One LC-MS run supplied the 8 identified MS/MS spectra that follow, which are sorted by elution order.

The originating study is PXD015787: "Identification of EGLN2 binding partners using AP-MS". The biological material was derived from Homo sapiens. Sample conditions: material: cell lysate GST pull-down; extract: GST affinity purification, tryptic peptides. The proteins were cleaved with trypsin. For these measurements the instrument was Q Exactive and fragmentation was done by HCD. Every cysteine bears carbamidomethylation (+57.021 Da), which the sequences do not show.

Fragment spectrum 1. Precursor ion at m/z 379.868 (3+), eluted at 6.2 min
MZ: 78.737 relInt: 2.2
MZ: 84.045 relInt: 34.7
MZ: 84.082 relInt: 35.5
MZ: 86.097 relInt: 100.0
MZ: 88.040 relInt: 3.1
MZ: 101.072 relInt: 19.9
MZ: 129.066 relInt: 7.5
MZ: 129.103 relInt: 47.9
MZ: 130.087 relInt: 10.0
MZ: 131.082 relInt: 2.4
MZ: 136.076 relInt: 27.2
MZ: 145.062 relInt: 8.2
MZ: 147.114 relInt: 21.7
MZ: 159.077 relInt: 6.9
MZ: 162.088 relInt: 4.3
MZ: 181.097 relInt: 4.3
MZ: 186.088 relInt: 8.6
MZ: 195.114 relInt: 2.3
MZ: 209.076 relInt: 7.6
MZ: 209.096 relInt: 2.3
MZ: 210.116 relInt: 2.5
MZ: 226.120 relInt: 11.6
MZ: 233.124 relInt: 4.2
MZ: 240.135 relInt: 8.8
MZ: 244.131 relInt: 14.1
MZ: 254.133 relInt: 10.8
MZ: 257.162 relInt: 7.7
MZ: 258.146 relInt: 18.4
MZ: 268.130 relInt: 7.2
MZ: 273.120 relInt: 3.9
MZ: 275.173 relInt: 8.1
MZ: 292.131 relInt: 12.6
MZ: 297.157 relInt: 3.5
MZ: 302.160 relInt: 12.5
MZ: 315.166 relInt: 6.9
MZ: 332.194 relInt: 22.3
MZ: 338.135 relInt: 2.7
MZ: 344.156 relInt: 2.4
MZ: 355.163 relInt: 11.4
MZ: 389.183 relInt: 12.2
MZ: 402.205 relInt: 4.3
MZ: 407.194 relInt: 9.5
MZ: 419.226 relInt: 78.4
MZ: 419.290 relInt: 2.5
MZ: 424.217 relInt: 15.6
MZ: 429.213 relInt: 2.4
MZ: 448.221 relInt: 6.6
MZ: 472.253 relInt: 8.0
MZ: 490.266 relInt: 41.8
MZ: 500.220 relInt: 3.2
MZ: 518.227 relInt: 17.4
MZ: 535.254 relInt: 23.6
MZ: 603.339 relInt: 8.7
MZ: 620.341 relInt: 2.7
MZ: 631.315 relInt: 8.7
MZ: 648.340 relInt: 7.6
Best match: DKYQLASGQK
Certainty: 99%
Intensity explained: 84%; Cleavages seen: 8 of 9
Explained peaks: 84.045 immonium Q-NH3, 84.082 immonium K-NH3, 86.097 immonium L/I, 88.040 a1, 101.072 immonium Q, 129.103 y1-H2O, 130.087 y1-NH3, 131.082 internal AS-CO, 136.076 immonium Y, 145.062 internal SG, 147.114 y1, 159.077 internal AS, 186.088 internal GQ, 210.116 y4++, 226.120 b2-H2O, 244.131 b2, 257.162 y2-H2O, 258.146 y2-NH3, 268.130 b4++, 273.120 internal SGQ, 275.173 y2, 292.131 internal YQ, 315.166 y3-NH3, 332.194 y3, 344.156 internal ASGQ, 389.183 b3-H2O, 402.205 y4-NH3, 407.194 b3, 419.226 y4, 472.253 y5-H2O, 490.266 y5, 518.227 b4-NH3, 535.254 b4, 620.341 a5, 631.315 b5-NH3, 648.340 b5

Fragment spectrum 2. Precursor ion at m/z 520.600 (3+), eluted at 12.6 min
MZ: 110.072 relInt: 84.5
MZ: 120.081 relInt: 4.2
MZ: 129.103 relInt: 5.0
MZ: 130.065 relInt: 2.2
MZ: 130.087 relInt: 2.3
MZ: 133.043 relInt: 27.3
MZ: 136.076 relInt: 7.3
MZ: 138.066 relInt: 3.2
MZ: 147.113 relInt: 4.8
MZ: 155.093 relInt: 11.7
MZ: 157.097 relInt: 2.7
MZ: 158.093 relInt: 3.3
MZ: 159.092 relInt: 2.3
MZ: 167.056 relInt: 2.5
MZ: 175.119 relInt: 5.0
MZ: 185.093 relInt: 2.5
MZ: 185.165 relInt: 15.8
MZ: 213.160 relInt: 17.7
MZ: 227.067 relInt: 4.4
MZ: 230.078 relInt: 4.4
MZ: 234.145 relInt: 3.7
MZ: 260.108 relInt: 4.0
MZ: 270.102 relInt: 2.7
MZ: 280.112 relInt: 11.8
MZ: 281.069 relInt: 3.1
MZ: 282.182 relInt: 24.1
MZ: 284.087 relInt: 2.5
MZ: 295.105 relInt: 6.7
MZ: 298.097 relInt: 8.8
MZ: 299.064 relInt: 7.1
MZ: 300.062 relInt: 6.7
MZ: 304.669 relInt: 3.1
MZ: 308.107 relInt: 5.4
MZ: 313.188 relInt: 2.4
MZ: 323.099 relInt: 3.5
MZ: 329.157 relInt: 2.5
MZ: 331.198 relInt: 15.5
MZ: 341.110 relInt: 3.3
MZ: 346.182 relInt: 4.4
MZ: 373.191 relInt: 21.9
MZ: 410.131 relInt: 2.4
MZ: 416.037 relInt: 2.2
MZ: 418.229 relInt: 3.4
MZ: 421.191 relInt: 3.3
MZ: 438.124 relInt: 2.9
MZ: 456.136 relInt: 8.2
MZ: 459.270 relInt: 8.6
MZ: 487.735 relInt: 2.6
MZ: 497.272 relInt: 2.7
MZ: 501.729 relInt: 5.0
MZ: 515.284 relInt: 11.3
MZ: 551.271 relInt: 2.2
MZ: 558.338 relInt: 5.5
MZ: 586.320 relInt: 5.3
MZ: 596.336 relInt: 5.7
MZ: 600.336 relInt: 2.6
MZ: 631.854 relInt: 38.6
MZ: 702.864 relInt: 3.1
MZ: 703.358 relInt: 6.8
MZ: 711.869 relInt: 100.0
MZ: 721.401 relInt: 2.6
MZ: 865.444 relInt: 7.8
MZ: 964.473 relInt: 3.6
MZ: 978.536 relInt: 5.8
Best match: HCAGRLGSYVINGR
Certainty: 99%
Intensity explained: 62%; Cleavages seen: 10 of 13
Explained peaks: 110.072 immonium H, 133.043 immonium C(cam), 136.076 immonium Y, 158.093 y1-NH3, 175.119 y1, 185.165 internal VI-CO, 213.160 internal VI, 270.102 a2, 298.097 b2, 329.157 y3-NH3, 346.182 y3, 459.270 y4, 501.729 b9++, 551.271 b10++, 558.338 y5, 596.336 y11++, 631.854 y12++, 702.864 y13-H2O++, 703.358 y13-NH3++, 711.869 y13++, 721.401 y6, 865.444 y8, 978.536 y9

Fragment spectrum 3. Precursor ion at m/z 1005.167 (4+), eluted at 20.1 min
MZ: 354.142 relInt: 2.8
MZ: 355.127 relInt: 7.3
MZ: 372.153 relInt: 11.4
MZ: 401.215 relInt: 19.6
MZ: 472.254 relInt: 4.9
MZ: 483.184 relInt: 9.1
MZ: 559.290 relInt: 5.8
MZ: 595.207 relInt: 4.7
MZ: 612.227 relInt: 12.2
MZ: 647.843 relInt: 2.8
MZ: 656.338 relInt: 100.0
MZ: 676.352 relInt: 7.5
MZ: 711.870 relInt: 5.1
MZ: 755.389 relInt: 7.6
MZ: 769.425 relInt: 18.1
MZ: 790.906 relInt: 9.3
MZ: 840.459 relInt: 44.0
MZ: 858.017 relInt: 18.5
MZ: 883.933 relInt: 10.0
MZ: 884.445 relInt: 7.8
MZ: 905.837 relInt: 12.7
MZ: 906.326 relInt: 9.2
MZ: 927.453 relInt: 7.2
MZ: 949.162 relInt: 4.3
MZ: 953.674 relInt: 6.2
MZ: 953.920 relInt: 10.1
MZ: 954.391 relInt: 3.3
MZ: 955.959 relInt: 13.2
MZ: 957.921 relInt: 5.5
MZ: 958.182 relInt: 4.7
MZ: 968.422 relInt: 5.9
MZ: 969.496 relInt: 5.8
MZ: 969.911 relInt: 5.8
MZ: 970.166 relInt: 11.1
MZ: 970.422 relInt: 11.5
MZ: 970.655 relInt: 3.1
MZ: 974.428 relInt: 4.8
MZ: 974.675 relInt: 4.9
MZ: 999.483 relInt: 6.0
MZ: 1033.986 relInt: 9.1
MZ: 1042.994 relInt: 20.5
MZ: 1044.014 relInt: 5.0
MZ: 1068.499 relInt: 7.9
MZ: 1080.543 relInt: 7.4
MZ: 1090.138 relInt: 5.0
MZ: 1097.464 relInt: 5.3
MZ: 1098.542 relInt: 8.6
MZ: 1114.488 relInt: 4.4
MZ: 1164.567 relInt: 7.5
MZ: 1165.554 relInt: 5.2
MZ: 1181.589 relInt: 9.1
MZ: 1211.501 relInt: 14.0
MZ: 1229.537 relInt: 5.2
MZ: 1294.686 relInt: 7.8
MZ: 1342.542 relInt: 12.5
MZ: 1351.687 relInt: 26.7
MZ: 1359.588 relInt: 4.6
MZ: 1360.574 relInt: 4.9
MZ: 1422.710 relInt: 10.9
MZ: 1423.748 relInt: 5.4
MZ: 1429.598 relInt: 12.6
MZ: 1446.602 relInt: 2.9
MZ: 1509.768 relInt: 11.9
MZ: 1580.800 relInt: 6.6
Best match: QENQEAEREGGM(ox)SCSCSSGSGEASAGLM(ox)EEALPSAPER
Certainty: 90%
Intensity explained: 51%; Cleavages seen: 10 of 37
Explained peaks: 354.142 b3-H2O, 355.127 b3-NH3, 372.153 b3, 401.215 y3, 472.254 y4, 483.184 b4-NH3, 559.290 y5, 612.227 b5-NH3, 656.338 y6, 769.425 y7, 840.459 y8, 968.422 b8-NH3, 969.496 y9, 1080.543 y10-H2O, 1097.464 b9-NH3, 1098.542 y10, 1114.488 b9, 1181.589 y11-CH4SO, 1211.501 b11-NH3, 1351.687 y13-CH4SO, 1509.768 y15-CH4SO, 1580.800 y16-CH4SO

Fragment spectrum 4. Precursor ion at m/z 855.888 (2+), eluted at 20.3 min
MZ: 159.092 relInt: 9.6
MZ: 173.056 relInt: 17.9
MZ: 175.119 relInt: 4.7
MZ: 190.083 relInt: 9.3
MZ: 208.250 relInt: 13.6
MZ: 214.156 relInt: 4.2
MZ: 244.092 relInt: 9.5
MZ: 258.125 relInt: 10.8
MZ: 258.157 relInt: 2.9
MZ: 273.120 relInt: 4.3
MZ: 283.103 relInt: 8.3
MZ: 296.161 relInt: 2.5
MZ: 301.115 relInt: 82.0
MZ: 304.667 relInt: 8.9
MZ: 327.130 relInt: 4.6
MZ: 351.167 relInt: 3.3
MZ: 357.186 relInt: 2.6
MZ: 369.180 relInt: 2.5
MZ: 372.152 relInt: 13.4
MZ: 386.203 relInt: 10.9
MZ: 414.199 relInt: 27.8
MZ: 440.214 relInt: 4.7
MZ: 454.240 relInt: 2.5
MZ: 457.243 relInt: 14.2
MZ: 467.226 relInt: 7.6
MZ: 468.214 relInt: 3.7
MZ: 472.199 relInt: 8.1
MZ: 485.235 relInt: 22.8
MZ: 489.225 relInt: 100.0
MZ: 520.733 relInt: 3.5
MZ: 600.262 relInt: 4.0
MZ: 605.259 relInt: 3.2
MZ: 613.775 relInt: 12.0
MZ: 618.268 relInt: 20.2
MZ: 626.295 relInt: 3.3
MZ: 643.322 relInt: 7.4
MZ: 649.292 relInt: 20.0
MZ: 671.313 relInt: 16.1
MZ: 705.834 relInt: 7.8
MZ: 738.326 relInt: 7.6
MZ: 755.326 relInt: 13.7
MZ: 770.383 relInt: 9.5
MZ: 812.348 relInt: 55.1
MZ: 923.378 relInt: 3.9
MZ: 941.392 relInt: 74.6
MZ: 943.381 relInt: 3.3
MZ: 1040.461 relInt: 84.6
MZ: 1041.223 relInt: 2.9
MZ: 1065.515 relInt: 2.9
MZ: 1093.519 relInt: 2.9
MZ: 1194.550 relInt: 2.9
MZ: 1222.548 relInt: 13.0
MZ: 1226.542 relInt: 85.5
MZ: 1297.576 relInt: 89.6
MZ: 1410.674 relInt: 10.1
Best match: GDQIAWVEGHEPGCR
Certainty: 99%
Intensity explained: 89%; Cleavages seen: 11 of 14
Explained peaks: 159.092 immonium W, 173.056 b2, 175.119 y1, 244.092 internal DQ, 258.125 internal AW, 273.120 a3, 283.103 b3-H2O, 301.115 b3, 386.203 a4, 414.199 b4, 457.243 a5, 467.226 b5-H2O, 468.214 b5-NH3, 472.199 y4-NH3, 485.235 b5, 489.225 y4, 520.733 y9++, 600.262 y5-H2O, 605.259 y10-NH3++, 613.775 y10++, 618.268 y5, 643.322 a6, 649.292 y11++, 671.313 b6, 705.834 y12++, 755.326 y6, 770.383 b7, 812.348 y7, 923.378 y8-H2O, 941.392 y8, 1040.461 y9, 1194.550 a11, 1222.548 b11, 1226.542 y10, 1297.576 y11

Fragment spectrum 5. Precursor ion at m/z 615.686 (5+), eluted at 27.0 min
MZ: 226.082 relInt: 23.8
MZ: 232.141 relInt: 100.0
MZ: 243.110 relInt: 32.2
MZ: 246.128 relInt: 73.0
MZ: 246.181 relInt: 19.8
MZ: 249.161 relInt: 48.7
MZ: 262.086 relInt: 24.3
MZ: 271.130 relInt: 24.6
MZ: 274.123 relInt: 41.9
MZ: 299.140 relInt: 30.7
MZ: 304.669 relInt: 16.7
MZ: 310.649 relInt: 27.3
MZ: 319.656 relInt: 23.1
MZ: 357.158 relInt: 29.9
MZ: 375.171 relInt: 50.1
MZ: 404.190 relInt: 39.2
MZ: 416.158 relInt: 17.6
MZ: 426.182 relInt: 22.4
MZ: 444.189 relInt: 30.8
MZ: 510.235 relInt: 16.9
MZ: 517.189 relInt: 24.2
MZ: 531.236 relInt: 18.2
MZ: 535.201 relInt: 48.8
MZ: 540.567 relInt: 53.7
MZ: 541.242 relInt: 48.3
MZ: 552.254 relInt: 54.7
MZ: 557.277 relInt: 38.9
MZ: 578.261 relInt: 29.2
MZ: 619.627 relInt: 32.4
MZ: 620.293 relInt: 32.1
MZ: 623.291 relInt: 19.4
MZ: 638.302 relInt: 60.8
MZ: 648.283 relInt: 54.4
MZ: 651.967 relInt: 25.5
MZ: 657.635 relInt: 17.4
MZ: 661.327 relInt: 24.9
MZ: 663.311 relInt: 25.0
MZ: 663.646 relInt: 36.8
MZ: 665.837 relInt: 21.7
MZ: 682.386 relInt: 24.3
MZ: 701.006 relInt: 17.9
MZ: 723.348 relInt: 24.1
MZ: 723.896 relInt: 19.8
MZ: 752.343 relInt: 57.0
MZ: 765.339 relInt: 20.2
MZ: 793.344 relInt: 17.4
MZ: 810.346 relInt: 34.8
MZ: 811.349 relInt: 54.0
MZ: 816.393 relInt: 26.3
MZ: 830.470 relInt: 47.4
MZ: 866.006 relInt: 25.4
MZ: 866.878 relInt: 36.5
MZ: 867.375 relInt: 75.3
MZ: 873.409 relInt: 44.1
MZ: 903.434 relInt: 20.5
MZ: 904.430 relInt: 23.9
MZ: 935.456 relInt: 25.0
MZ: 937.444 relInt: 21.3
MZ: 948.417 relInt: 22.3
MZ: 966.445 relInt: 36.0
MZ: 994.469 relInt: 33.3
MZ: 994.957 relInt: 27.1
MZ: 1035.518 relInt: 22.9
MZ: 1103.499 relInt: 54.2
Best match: HVDNPHGDGRCITCIYYLNQNWDVK
Certainty: 90%
Intensity explained: 16%; Cleavages seen: 6 of 24
Explained peaks: 246.181 y2, 540.567 b14+++, 578.261 b15+++, 661.327 y5, 663.311 y10-NH3++, 810.346 b14++, 866.878 b15++, 867.375 b15++ isotope, 903.434 y7, 948.417 b16++

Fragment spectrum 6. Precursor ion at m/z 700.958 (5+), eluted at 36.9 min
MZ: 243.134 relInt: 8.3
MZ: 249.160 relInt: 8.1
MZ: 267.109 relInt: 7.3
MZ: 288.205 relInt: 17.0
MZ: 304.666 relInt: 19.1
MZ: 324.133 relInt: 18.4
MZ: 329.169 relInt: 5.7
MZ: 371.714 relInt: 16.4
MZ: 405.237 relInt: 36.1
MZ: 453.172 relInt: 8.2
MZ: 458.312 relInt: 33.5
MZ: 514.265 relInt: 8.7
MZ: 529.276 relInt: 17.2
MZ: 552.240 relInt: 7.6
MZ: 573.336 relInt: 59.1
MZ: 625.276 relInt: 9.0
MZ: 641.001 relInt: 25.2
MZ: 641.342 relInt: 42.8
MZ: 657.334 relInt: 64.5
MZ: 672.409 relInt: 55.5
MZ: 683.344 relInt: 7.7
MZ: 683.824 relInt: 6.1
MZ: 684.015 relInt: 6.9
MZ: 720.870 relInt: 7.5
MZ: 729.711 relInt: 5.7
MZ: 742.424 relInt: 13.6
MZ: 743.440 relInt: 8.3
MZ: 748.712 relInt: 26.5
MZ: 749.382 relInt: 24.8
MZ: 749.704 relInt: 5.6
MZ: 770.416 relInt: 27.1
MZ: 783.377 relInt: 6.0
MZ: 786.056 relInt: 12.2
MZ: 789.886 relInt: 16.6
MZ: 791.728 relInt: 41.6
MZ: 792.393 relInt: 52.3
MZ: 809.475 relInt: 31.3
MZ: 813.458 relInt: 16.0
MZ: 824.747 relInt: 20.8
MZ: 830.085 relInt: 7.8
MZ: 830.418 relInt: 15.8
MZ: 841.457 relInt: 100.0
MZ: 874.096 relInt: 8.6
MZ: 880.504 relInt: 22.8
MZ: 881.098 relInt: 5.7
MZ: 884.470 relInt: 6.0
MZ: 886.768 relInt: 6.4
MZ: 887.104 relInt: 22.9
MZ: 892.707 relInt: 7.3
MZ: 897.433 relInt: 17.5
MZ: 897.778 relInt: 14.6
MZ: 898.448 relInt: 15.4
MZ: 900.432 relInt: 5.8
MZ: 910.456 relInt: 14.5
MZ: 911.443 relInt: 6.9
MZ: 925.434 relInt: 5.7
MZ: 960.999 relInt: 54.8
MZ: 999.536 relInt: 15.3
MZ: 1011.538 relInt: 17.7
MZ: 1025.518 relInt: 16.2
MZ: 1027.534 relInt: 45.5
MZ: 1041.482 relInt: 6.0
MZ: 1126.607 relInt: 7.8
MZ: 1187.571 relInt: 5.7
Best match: SIRGDQIAWVEGHEPGCRSIGALMAHVDAVIR
Certainty: 90%
Intensity explained: 57%; Cleavages seen: 15 of 31
Explained peaks: 267.109 internal HE, 288.205 y2, 324.133 internal EGH, 329.169 b6++, 405.237 y7++, 453.172 internal EGHE, 458.312 y4, 514.265 b9++, 529.276 b5, 573.336 y5, 657.334 b6, 672.409 y6, 742.424 a7, 749.382 y21+++, 770.416 b7, 789.886 b14++, 792.393 y22+++, 809.475 y7, 813.458 a8, 841.457 b8, 880.504 y8, 999.536 a9, 1011.538 y9, 1027.534 b9, 1126.607 b10

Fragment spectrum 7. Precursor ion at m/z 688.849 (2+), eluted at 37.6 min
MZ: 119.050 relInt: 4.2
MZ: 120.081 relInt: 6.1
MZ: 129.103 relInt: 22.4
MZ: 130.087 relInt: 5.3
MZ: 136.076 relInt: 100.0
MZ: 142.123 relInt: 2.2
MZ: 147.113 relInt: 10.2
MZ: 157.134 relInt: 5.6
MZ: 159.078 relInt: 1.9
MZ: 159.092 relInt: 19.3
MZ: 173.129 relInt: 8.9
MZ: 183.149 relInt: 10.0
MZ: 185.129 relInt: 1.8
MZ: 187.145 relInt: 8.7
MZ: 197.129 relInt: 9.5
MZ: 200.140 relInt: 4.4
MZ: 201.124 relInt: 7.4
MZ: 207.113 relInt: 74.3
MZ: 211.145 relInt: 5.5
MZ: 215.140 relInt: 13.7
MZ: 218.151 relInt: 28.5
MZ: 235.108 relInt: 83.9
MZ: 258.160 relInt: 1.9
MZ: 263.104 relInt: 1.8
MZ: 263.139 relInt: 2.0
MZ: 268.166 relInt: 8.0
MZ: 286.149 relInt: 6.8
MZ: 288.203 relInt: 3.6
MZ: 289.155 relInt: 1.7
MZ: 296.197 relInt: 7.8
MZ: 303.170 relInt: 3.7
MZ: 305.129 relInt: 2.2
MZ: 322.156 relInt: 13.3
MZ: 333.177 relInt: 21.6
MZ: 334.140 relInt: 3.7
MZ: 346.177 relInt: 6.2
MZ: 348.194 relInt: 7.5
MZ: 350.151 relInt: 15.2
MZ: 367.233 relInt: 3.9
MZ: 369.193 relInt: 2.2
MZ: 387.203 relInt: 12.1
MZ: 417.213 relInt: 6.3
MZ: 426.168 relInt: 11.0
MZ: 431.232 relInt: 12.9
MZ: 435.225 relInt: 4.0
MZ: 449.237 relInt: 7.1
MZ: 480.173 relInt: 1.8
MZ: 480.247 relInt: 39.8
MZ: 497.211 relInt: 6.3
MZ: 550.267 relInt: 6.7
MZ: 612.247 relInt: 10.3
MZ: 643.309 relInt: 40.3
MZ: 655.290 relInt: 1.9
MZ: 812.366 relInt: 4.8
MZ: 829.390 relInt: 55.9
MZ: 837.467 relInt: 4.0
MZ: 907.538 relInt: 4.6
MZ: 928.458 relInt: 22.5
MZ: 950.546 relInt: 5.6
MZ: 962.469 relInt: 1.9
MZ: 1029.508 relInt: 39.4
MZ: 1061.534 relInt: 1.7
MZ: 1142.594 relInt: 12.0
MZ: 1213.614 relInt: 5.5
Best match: YAITVWYFDAK
Certainty: 99%
Intensity explained: 86%; Cleavages seen: 9 of 10
Explained peaks: 120.081 immonium F, 129.103 y1-H2O, 130.087 y1-NH3, 136.076 immonium Y, 147.113 y1, 157.134 internal AI-CO, 159.092 immonium W, 185.129 internal AI, 187.145 internal IT-CO, 197.129 internal IT-H2O, 200.140 y2-H2O, 201.124 y2-NH3, 207.113 a2, 215.140 internal IT, 218.151 y2, 235.108 b2, 263.104 internal FD, 322.156 y5++, 333.177 y3, 334.140 internal FDA, 348.194 b3, 350.151 internal WY, 369.193 internal TVW-H2O, 387.203 internal TVW, 426.168 internal YFD, 431.232 b4-H2O, 449.237 b4, 480.247 y4, 550.267 internal TVWY, 612.247 internal WYFD, 643.309 y5, 812.366 y6-NH3, 829.390 y6, 928.458 y7, 1029.508 y8, 1142.594 y9

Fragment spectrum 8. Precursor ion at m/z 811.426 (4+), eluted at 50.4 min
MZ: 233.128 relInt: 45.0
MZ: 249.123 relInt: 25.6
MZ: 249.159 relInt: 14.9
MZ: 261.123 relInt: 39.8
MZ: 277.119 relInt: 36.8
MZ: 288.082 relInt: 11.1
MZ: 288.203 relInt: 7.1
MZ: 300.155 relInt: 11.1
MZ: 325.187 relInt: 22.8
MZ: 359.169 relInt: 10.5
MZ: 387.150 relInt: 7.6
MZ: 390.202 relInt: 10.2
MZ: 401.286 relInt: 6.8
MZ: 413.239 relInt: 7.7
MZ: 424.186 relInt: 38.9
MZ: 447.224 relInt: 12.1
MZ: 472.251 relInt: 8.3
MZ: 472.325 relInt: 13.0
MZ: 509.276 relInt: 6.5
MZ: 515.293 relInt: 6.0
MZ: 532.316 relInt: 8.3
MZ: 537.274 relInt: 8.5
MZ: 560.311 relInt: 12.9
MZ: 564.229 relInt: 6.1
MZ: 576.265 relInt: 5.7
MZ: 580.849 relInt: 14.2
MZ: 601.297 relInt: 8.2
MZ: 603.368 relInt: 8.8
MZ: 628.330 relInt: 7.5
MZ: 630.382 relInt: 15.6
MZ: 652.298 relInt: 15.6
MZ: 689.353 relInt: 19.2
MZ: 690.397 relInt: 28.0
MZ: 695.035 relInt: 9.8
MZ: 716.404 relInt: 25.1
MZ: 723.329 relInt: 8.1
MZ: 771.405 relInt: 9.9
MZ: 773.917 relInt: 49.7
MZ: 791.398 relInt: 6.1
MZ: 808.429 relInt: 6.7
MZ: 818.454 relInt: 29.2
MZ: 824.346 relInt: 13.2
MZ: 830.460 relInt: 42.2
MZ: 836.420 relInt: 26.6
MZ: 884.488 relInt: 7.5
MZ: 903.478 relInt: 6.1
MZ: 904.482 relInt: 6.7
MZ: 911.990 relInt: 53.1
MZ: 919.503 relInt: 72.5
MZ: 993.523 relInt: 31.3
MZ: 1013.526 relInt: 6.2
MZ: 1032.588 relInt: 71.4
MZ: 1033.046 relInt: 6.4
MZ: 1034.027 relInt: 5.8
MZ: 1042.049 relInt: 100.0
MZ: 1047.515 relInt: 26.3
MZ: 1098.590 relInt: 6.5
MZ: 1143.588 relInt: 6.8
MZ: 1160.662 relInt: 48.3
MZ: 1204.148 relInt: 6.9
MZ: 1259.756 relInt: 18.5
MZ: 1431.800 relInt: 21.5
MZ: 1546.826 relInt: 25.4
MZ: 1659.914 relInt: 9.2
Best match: FELGLEFPNLPYYIDGDVKLTQSMAIIR
Certainty: 99%
Intensity explained: 86%; Cleavages seen: 23 of 27
Explained peaks: 233.128 internal PY-CO, 249.123 a2, 261.123 internal PY, 277.119 b2, 288.082 internal DGD, 288.203 y2, 300.155 internal ELG, 325.187 internal PNL, 359.169 internal FPN, 387.150 internal DGDV, 390.202 b3, 401.286 y3, 413.239 internal ELGL, 424.186 internal PYY, 447.224 b4, 472.325 y4, 532.316 a5, 537.274 internal LPYY, 560.311 b5, 580.849 y10++, 603.368 y5, 630.382 y11++, 652.298 internal PYYID, 689.353 b6, 690.397 y6, 695.035 y18+++, 716.404 y13++, 773.917 y14++, 808.429 a7, 818.454 y7, 830.460 y15++, 836.420 b7, 903.478 y16-NH3++, 911.990 y16++, 919.503 y8, 993.523 y17++, 1032.588 y9, 1033.046 y18-H2O++, 1042.049 y18++, 1047.515 b9, 1098.590 y19++, 1204.148 y21++, 1259.756 y11, 1431.800 y13, 1546.826 y14, 1659.914 y15